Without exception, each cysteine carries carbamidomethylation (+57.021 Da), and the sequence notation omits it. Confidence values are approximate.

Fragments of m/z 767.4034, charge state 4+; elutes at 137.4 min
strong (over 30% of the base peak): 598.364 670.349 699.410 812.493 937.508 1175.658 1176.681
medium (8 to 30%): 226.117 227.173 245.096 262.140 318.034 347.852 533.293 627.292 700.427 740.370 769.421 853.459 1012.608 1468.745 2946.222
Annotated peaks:
262.140,y2 +DK
533.293,y5 +ASL
670.349,y6 +H
769.421,y7 +V
937.508,y9 +PA
1468.745,y14
227.173,b2 +LL
627.292,b5 +SH[+15.9949]C
740.370,b6 +L
853.459,b7 +L
Candidate: LLSH[+15.9949]CLLVTLASHHPADFTPAVHASLDK [40%]
Neutral mass: 3065.584 Da

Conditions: Peptides were produced with trypsin as the protease. Acquired on Q Exactive Plus.